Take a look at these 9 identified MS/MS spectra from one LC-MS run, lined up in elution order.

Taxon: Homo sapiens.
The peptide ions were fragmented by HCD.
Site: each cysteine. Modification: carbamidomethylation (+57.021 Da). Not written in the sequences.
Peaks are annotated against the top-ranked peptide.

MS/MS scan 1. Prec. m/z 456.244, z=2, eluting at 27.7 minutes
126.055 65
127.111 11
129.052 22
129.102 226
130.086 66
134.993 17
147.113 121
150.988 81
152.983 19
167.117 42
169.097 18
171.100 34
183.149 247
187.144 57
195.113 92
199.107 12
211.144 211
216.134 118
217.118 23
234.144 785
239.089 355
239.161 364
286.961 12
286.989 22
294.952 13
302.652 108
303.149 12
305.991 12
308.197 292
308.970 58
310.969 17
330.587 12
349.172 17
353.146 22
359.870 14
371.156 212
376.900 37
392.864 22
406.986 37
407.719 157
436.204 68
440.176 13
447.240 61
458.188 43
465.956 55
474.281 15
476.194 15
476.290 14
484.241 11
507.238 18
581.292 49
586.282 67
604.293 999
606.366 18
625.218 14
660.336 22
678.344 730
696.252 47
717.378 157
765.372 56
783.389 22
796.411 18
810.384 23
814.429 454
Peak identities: 147.113 is y1 | 234.144 is y2 | 349.172 is y3 | 436.204 is y4 | 507.238 is y5 | 604.293 is y6 | 302.652 is y6^2+ | 717.378 is y7 | 814.429 is y8 | 407.719 is y8^2+ | 195.113 is b2 | 308.197 is b3 | 476.290 is b5 | 678.344 is b7 | 765.372 is b8 | 129.102 is y1-H2O | 130.086 is y1-NH3 | 216.134 is y2-H2O | 217.118 is y2-NH3 | 586.282 is y6-H2O | 660.336 is b7-H2O | 167.117 is a2 | 447.240 is parent-H2O^2+ | 169.097 is int PA | 183.149 is int PL-CO | 211.144 is int PL | 371.156 is int PASD | 458.188 is int PASDS | 581.292 is int PLPASD
Call: PPLPASDSK
Estimated probability: 0.99
Precursor neutral mass: 910.473 Da
Residues the ladder does not order: none

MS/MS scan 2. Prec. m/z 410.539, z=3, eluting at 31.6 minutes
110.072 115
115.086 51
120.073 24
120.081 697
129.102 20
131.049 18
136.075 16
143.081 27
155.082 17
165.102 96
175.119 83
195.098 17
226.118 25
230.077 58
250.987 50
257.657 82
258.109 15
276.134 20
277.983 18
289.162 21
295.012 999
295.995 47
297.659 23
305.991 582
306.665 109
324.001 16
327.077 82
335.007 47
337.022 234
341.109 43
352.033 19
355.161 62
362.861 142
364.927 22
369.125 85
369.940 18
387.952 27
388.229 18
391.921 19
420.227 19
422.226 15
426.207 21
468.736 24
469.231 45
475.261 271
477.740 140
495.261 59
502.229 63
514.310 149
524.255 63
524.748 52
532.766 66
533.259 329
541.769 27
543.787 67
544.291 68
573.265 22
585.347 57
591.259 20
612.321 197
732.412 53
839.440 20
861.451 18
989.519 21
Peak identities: 175.119 is y1 | 289.162 is y2 | 388.229 is y3 | 475.261 is y4 | 612.321 is y5 | 306.665 is y5^2+ | 839.440 is y7 | 420.227 is y7^2+ | 477.740 is y8^2+ | 541.769 is y9^2+ | 276.134 is b2 | 297.659 is y5-H2O^2+ | 468.736 is y8-H2O^2+ | 469.231 is y8-NH3^2+ | 532.766 is y9-H2O^2+ | 533.259 is y9-NH3^2+ | 110.072 is immonium H | 120.081 is immonium F
Call: FQDNLHSVNR
Estimated probability: 0.99
Precursor neutral mass: 1228.595 Da
Residues the ladder does not order: N4-L5

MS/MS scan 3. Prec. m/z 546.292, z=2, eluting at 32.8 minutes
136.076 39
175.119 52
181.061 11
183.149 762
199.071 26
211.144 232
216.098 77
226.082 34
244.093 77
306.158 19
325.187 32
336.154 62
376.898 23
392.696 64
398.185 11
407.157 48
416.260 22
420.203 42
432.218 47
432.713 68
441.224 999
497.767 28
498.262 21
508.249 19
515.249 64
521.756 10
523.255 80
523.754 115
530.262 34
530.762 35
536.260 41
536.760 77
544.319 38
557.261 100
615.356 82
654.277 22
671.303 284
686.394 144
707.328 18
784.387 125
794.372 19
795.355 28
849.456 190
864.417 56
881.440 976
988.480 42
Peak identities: 175.119 is y1 | 306.158 is y2 | 420.203 is y3 | 557.261 is y4 | 671.303 is y5 | 336.154 is y5^2+ | 784.387 is y6 | 392.696 is y6^2+ | 881.440 is y7 | 441.224 is y7^2+ | 497.767 is y8^2+ | 211.144 is b2 | 654.277 is y5-NH3 | 864.417 is y7-NH3 | 432.713 is y7-NH3^2+ | 183.149 is a2 | 325.187 is int PLN | 707.328 is int PLNHNM
Call: PIPLNHNMR
Estimated probability: 0.99
Precursor neutral mass: 1090.569 Da
Residues the ladder does not order: none
Another precursor seems to contribute: NEYAAQLQR, charge 2, m/z 546.78; its peaks: 244.093 is b2 | 407.157 is b3 | 416.260 is y3 | 544.319 is y4 | 615.356 is y5 | 686.394 is y6 | 849.456 is y7

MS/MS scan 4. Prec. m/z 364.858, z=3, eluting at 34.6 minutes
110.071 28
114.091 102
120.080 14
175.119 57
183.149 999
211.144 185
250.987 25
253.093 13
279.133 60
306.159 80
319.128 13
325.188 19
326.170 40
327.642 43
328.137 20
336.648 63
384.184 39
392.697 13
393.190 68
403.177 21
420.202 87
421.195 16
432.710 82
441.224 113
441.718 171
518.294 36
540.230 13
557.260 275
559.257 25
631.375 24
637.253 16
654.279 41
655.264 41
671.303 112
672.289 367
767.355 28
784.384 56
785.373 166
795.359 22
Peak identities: 175.119 is y1 | 306.159 is y2 | 420.202 is y3 | 557.260 is y4 | 279.133 is y4^2+ | 672.289 is y5 | 336.648 is y5^2+ | 785.373 is y6 | 393.190 is y6^2+ | 441.718 is y7^2+ | 211.144 is b2 | 403.177 is y3-NH3 | 540.230 is y4-NH3 | 655.264 is y5-NH3 | 328.137 is y5-NH3^2+ | 518.294 is b5-H2O | 183.149 is a2 | 253.093 is int N[Deamidated]H | 326.170 is int PLN[Deamidated] | 110.071 is immonium H
Call: PIPLN[Deamidated]HNMR
Estimated probability: 0.99
Precursor neutral mass: 1091.552 Da
Residues the ladder does not order: P1-I2

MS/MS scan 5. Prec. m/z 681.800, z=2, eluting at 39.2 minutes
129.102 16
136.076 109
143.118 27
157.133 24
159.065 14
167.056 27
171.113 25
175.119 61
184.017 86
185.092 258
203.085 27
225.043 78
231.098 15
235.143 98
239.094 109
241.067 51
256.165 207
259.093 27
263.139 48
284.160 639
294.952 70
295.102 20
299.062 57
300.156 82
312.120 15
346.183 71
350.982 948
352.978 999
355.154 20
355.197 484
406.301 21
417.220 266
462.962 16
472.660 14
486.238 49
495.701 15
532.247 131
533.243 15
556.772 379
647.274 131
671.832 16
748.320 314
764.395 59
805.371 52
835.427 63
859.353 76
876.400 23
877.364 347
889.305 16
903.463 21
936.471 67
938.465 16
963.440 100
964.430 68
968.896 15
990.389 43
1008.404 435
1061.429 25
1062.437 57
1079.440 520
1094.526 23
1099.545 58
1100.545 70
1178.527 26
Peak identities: 175.119 is y1 | 346.183 is y3 | 417.220 is y4 | 532.247 is y5 | 647.274 is y6 | 748.320 is y7 | 877.364 is y8 | 1008.404 is y9 | 1079.440 is y10 | 185.092 is b2 | 284.160 is b3 | 355.197 is b4 | 486.238 is b5 | 859.353 is y8-H2O | 990.389 is y9-H2O | 495.701 is y9-H2O^2+ | 1061.429 is y10-H2O | 256.165 is a3 | 143.118 is int AV-CO | 171.113 is int AV | 203.085 is int AM | 231.098 is int ET
Call: [Acetyl]-AAVAMETDDAGNR
Estimated probability: 0.99
Precursor neutral mass: 1361.585 Da
Residues the ladder does not order: A1-A2, G11-N12

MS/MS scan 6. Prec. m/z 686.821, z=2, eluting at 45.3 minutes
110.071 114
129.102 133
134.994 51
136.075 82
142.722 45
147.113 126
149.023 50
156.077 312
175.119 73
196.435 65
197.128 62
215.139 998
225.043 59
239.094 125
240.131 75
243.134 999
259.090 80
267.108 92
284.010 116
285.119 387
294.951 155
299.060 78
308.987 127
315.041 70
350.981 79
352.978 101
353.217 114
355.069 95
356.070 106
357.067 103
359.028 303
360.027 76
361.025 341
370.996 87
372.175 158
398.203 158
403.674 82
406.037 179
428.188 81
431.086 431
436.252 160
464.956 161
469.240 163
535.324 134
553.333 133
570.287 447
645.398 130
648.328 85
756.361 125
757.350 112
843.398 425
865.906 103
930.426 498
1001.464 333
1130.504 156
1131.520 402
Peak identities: 156.077 is y1 | 285.119 is y2 | 398.203 is y3 | 469.240 is y4 | 570.287 is y5 | 756.361 is y6 | 843.398 is y7 | 930.426 is y8 | 1001.464 is y9 | 1130.504 is y10 | 243.134 is b2 | 372.175 is b3 | 267.108 is y2-H2O | 215.139 is a2 | 259.090 is int EE | 110.071 is immonium H
Call: LEEASSWTAIEH
Estimated probability: 0.99
Precursor neutral mass: 1371.627 Da
Residues the ladder does not order: L1-E2

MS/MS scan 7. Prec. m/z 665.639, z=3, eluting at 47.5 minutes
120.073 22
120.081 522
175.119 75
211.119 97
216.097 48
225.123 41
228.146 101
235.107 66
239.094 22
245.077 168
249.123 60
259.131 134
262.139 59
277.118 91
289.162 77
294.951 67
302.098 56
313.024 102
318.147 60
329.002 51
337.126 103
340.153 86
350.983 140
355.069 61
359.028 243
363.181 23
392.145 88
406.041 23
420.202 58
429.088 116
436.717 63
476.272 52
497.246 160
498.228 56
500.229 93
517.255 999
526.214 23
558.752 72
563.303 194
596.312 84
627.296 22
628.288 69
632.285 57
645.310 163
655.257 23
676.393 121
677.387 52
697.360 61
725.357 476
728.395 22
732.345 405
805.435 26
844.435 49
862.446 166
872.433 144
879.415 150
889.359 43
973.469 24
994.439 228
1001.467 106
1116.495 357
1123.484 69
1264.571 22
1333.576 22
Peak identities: 175.119 is y1 | 289.162 is y2 | 420.202 is y3 | 517.255 is y4 | 259.131 is y4^2+ | 645.310 is y5 | 732.345 is y6 | 879.415 is y7 | 994.439 is y8 | 1123.484 is y9 | 228.146 is b2 | 497.246 is b5 | 596.312 is b6 | 725.357 is b7 | 363.181 is b7^2+ | 872.433 is b8 | 436.717 is b8^2+ | 1001.467 is b9 | 1116.495 is b10 | 558.752 is b10^2+ | 632.285 is b11^2+ | 500.229 is y4-NH3 | 628.288 is y5-NH3 | 211.119 is b2-NH3 | 1333.576 is b12-NH3 | 697.360 is a7 | 844.435 is a8 | 973.469 is a9 | 216.097 is int SQ | 235.107 is int FS | 245.077 is int ED | 249.123 is int EF-CO | 277.118 is int EF | 392.145 is int FED | 120.081 is immonium F
Call: ARPGDVEFEDFSQPMNR
Estimated probability: 0.99
Precursor neutral mass: 1993.895 Da
Residues the ladder does not order: A1-R2, P3-D5

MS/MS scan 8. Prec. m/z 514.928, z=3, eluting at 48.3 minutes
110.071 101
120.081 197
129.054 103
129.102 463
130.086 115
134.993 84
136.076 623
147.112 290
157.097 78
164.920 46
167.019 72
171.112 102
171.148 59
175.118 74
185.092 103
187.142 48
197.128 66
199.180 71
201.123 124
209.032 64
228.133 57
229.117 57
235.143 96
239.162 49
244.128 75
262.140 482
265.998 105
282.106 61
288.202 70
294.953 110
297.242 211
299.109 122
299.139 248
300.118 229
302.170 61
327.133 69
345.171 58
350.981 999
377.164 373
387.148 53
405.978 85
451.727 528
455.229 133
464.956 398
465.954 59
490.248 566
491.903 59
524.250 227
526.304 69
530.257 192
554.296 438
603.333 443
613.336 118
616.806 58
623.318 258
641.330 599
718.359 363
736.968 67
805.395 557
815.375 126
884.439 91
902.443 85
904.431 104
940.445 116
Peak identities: 147.112 is y1 | 262.140 is y2 | 377.164 is y3 | 490.248 is y4 | 603.333 is y5 | 302.170 is y5^2+ | 718.359 is y6 | 805.395 is y7 | 902.443 is y8 | 451.727 is y8^2+ | 455.229 is b3 | 554.296 is b4 | 641.330 is b5 | 940.445 is b8 | 129.102 is y1-H2O | 130.086 is y1-NH3 | 244.128 is y2-H2O | 884.439 is y8-H2O | 623.318 is b5-H2O | 526.304 is a4 | 613.336 is a5 | 157.097 is int SP-CO | 185.092 is int SP | 201.123 is int DL-CO | 229.117 is int DL | 282.106 is int PSD-H2O | 299.139 is int YY-CO | 300.118 is int PSD | 327.133 is int YY | 387.148 is int SPSD | 136.076 is immonium Y
Call: KYYVSPSDLLDDK
Estimated probability: 0.99
Precursor neutral mass: 1541.762 Da
Residues the ladder does not order: K1-Y3

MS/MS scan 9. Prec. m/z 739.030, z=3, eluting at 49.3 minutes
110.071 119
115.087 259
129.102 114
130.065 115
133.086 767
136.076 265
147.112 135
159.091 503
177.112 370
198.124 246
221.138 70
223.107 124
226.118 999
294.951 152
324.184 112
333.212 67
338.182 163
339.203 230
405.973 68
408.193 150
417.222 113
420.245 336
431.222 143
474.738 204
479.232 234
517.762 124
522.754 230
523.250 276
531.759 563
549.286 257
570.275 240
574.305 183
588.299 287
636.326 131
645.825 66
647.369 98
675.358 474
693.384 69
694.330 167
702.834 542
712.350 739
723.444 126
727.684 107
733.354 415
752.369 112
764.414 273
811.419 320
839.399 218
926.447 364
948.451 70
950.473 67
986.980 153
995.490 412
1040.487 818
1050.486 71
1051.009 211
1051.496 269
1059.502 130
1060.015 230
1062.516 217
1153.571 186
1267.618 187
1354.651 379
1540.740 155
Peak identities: 147.112 is y1 | 333.212 is y3 | 420.245 is y4 | 549.286 is y5 | 712.350 is y6 | 811.419 is y7 | 926.447 is y8 | 1040.487 is y9 | 1153.571 is y10 | 1267.618 is y11 | 1354.651 is y12 | 1540.740 is y13 | 839.399 is y14^2+ | 995.490 is y17^2+ | 1059.502 is y18^2+ | 226.118 is b2 | 339.203 is b3 | 675.358 is b6 | 338.182 is b6^2+ | 431.222 is b7^2+ | 474.738 is b8^2+ | 1062.516 is b9 | 531.759 is b9^2+ | 588.299 is b10^2+ | 702.834 is b12^2+ | 752.369 is b13^2+ | 129.102 is y1-H2O | 986.980 is y17-NH3^2+ | 1051.009 is y18-NH3^2+ | 522.754 is b9-H2O^2+ | 523.250 is b9-NH3^2+ | 636.326 is b11-H2O^2+ | 198.124 is a2 | 733.354 is parent-NH3^3+ | 110.071 is immonium H | 136.076 is immonium Y | 159.091 is immonium W
Call: PQIQAHWSNINDVYESSVK
Estimated probability: 0.99
Precursor neutral mass: 2214.068 Da
Residues the ladder does not order: Q4-A5, S17-V18